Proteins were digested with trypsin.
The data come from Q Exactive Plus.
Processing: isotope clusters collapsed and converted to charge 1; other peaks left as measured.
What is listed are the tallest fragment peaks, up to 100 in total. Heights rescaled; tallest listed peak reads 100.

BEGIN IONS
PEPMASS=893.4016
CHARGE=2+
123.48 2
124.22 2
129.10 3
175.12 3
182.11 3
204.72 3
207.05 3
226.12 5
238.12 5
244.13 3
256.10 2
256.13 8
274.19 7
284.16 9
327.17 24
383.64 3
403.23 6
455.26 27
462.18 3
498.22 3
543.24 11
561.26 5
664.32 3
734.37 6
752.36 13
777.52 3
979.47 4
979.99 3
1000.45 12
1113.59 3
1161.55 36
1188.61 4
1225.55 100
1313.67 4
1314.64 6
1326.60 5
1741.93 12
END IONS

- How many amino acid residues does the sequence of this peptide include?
  Residues: 16.

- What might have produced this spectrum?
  {"VGSTDTPQTM(+15.99)SFDEVR": "high"}

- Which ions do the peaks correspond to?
  175.12 (y1) | 274.19 (y2) | 403.23 (y3) | 752.36 (y6) | 1000.45 (y8) | 1225.55 (y10) | 1326.60 (y11) | 244.13 (b3) | 561.26 (b6) | 1161.55 (y10-CH4SO) | 226.12 (b3-H2O) | 327.17 (b4-H2O) | 543.24 (b6-H2O) | 129.10 (a2)

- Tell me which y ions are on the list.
  y1, y2, y3, y6, y8, y10 and y11.

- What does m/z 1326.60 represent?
  m/z 1326.60 is y11: the last 11 residues (TPQTMSFDEVR), charge 1+.